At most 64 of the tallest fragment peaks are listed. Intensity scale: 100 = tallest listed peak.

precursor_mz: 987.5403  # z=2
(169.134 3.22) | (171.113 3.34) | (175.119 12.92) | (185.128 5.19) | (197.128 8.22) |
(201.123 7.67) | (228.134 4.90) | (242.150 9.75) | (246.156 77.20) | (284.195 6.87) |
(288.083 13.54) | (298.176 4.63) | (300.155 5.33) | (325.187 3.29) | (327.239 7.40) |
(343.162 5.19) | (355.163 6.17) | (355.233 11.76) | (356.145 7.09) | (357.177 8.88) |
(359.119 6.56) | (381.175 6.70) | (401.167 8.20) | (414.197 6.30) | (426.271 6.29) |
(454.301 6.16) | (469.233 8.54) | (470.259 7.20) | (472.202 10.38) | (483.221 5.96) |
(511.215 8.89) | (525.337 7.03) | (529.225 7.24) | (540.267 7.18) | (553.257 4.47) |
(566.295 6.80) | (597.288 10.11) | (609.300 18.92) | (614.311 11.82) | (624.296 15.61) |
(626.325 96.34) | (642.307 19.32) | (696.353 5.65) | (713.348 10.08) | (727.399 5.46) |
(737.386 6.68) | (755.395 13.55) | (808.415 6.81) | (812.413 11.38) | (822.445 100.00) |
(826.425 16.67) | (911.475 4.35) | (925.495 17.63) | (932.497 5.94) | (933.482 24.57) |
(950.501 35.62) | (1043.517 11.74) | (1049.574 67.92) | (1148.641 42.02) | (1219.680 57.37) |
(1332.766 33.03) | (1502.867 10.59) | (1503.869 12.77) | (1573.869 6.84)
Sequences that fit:
* GDDIAGLLAVVQPVPPADAR [almost certain, 99%]
Mods: none; Formula: C87H144N24O28; Observed mass: 1973.066 Da; Stretches of unproven order: G1-D3, P13-V14, P15-D18
Peak assignments:
ion	m/z
y8	822.45
y6	626.33
y2	246.16
y10	1049.57
y12	1219.68
y11	1148.64
y9	950.50
y13	1332.77
y9-NH3	933.48
b7	642.31
y6-NH3	609.30
b10	925.50
b9	826.43
b7-H2O	624.30
b8	755.40
b3	288.08
y1	175.12
y15 iso1	1503.87
a7	614.31
int IAGL	355.23
y15	1502.87
b5	472.20
int IAG	242.15
b6-H2O	511.22
int DIAG	357.18
int PV	197.13
b4	401.17
b6	529.23
int GLL	284.20
b9-H2O	808.42
int PPAD	381.18
b8-H2O	737.39
int PADA	355.16
y9-H2O	932.50
a8	727.40
int DIA	300.16
int IA	185.13
int VQ	228.13
int GL	171.11
int VQP	325.19
int PV-CO	169.13

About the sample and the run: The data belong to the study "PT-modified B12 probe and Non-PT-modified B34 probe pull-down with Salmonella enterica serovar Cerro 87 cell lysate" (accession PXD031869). The sample originates from Salmonella enterica subsp. enterica serovar Cerro. Conditions of this sample: strain: Cerro 87; material: cell lysate pull-down; medium: LB; treatment: PT-modified DNA probe B12 pull-down. Enzyme: trypsin. Source instrument: Q Exactive.